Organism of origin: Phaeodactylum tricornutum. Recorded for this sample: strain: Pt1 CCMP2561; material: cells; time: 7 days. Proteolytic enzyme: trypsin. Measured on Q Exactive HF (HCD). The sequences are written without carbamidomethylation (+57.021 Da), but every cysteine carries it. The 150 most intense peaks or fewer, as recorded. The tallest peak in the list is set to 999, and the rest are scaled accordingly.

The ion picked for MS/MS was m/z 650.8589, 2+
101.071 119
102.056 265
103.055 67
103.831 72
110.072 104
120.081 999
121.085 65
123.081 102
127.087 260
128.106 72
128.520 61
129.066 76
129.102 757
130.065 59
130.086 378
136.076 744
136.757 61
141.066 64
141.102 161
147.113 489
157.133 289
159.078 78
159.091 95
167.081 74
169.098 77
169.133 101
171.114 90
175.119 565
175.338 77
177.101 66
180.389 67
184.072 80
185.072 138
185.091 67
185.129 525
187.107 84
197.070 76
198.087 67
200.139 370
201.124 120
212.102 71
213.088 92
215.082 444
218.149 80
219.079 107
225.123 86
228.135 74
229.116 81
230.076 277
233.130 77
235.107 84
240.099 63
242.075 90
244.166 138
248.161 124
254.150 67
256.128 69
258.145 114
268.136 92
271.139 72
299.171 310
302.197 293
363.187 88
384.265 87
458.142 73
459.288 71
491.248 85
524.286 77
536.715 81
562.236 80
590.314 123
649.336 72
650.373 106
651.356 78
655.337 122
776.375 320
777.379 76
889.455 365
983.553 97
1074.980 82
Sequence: LANILADVQSEK
Assignment confidence: almost certain
Elemental formula: C56H97N15O20 | Precursor mass error: -0.1 ppm | Bond coverage: 8 of 11 | Protein's organism: Phaeodactylum tricornutum | Neutral mass: 1299.703 Da
Explained peaks: y_1 at 147.113; y_3 at 363.187; y_4 at 491.248; y_5 at 590.314; y_7 at 776.375; y_8 at 889.455; b_2 at 185.129; b_3 at 299.171; y_1-18 at 129.102; y_1-17 at 130.086; y_2-18 at 258.145; a_2 at 157.133; immonium Q at 101.071; immonium E at 102.056; y_7 iso1 at 777.379